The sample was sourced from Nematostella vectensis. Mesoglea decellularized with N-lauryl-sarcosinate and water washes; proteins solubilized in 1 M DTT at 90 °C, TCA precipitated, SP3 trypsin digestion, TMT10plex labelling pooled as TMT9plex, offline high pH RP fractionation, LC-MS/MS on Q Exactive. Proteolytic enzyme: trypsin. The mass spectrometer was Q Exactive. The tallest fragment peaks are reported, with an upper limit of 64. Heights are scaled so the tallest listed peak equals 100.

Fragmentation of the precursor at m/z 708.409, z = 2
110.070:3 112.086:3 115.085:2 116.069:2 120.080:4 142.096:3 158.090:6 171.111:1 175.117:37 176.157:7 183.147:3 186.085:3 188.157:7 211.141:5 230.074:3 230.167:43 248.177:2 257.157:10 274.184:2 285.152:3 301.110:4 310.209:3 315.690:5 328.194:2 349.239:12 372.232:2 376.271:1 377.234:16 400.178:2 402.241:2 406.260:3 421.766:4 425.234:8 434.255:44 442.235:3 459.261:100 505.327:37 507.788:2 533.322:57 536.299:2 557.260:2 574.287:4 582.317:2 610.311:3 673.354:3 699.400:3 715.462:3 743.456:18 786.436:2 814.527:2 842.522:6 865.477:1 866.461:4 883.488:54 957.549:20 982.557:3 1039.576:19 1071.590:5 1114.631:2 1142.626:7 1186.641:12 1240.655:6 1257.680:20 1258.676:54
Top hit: (tmt)-FGVPLVDGGAVR
Match confidence: confident, 99%
PTMs: a TMT 6/10/11-plex tag on the N-terminus
Explained intensity: 80%
Species: Nematostella vectensis
Precursor neutral mass: 1414.803 Da
Order not fixed by the main ion series: none
Annotated peaks:
m/z 175.12: y1
m/z 274.18: y2
m/z 402.24: y4
m/z 459.26: y5
m/z 574.29: y6
m/z 673.35: y7
m/z 786.44: y8
m/z 883.49: y9
m/z 982.56: y10
m/z 1039.58: y11
m/z 377.23: b1
m/z 434.26: b2
m/z 533.32: b3
m/z 743.46: b5
m/z 842.52: b6
m/z 957.55: b7
m/z 1071.59: b9
m/z 1142.63: b10
m/z 158.09: y1-NH3
m/z 257.16: y2-NH3
m/z 328.19: y3-NH3
m/z 442.24: y5-NH3
m/z 557.26: y6-NH3
m/z 865.48: y9-H2O
m/z 866.46: y9-NH3
m/z 349.24: a1
m/z 406.26: a2
m/z 505.33: a3
m/z 715.46: a5
m/z 814.53: a6
m/z 1114.63: a10
m/z 699.40: prec-H2O++
m/z 171.11: internal AV
m/z 183.15: internal PL-CO
m/z 186.09: internal GGA
m/z 211.14: internal PL
m/z 230.07: internal DGG
m/z 285.15: internal GGAV
m/z 301.11: internal DGGA
m/z 310.21: internal VPL
m/z 425.23: internal PLVD
m/z 112.09: immonium R-NH3
m/z 120.08: immonium F
m/z 230.17: cleaved tag